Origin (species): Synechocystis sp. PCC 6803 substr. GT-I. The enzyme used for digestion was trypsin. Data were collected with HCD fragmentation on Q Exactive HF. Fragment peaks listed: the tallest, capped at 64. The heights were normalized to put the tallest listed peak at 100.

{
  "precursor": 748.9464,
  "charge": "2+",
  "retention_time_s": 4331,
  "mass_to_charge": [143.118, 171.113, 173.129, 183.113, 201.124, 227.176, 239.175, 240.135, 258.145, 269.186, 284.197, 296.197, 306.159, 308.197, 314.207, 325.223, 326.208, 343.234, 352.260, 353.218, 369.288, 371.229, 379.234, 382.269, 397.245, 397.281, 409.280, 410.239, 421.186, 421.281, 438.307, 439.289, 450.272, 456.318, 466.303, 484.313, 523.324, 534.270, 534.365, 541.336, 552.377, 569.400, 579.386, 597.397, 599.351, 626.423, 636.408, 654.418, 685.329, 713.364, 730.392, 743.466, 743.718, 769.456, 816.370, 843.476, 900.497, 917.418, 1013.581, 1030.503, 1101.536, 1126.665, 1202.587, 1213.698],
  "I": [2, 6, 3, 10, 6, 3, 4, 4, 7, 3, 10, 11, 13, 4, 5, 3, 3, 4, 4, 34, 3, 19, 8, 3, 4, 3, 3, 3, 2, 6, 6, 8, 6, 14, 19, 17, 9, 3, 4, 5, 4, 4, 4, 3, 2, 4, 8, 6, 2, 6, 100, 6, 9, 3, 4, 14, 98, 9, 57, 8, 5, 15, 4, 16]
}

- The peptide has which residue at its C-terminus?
  Residue: methionine (M).

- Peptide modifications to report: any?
  No, nothing to report.

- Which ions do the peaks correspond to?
  306.159 y2; 421.186 y3; 534.270 y4; 730.392 y6; 843.476 y7; 900.497 y8; 1013.581 y9; 1126.665 y10; 1213.698 y11; 171.113 b2; 284.197 b3; 371.229 b4; 484.313 b5; 597.397 b6; 654.418 b7; 713.364 y6-NH3; 353.218 b4-H2O; 466.303 b5-H2O; 579.386 b6-H2O; 636.408 b7-H2O; 143.118 a2; 343.234 a4; 456.318 a5; 569.400 a6; 626.423 a7; 173.129 int(LS-CO); 183.113 int(LS-H2O); 201.124 int(LS); 227.176 int(LL); 240.135 int(GLS-H2O); 258.145 int(GLS); 296.197 int(LSL-H2O); 314.207 int(LSL); 397.281 int(LLGI)

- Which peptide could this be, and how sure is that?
  * LGLSLLGIPVLDRM, probability 99%

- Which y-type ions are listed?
  y2, y3, y4, y6, y7, y8, y9, y10 and y11.

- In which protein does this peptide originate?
  Arginine--tRNA ligase (argS, Q55486), residues 571 to 584.

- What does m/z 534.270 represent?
  The ion at m/z 534.270 is y4, corresponding to the last 4 residues (LDRM), charge 1+.